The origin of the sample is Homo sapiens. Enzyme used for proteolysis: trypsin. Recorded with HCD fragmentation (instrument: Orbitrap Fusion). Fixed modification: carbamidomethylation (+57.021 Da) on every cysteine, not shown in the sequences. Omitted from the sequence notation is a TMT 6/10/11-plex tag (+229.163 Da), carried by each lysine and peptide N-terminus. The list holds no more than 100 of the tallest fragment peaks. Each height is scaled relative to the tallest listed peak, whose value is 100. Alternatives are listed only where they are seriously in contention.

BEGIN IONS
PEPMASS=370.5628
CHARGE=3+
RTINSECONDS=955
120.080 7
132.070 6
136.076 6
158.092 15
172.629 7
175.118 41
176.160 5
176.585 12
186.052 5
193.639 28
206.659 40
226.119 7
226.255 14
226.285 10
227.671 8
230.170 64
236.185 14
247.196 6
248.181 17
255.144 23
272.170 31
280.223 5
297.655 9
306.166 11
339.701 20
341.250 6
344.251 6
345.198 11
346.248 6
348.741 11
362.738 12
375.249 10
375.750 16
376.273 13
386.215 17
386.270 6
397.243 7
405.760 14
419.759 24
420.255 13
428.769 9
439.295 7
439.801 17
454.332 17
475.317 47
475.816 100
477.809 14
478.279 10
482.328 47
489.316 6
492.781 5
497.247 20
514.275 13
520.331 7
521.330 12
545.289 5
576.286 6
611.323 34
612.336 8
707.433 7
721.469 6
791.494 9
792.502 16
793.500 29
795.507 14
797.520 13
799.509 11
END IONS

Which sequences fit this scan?
RIPQNPR
Certainty: very strong, 99%
Not ruled out: none in contention

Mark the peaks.
mz,ion
158.09,y1-NH3
175.12,y1
193.64,b1++
230.17,intact tag
255.14,y2-NH3
272.17,y2
297.66,y5-NH3++
306.17,y5++
362.74,b4++
386.22,y3
386.27,b1
419.76,b5++
482.33,b2-NH3
497.25,y4-NH3
514.28,y4
611.32,y5
707.43,b4-NH3

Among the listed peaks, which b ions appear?
b1, b4 and b5.

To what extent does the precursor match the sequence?
We calculate m/z 370.5629, so the error is -0.2 ppm.

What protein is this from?
Centrosomal protein of 41 kDa (CEP41, Q9BYV8), residues 16 to 22.